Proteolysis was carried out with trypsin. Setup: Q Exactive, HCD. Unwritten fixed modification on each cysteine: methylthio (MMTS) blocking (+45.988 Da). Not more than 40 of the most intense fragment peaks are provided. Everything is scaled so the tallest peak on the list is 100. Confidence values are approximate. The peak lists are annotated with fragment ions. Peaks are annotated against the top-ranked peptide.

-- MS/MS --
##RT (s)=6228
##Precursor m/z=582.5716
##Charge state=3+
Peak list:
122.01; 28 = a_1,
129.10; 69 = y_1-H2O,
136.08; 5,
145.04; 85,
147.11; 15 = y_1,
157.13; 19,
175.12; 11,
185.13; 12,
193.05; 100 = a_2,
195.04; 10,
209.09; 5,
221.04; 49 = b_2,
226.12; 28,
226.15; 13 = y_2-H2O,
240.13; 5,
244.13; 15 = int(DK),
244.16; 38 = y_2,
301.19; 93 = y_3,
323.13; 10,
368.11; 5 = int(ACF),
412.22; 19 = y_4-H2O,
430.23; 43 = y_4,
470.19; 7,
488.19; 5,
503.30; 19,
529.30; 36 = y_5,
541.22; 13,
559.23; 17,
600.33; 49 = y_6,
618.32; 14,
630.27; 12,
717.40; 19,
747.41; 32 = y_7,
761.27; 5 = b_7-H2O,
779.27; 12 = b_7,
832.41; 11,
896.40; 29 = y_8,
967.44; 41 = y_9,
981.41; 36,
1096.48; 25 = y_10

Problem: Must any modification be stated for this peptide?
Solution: Nope.

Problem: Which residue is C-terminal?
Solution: K, that is, lysine.

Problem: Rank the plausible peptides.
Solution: CAADDKEACFAVEGPK, confident

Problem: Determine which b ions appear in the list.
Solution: b2 and b7.

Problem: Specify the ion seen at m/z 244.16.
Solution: That's y_2 at m/z 244.16, in other words the last 2 residues (PK), charge 1+.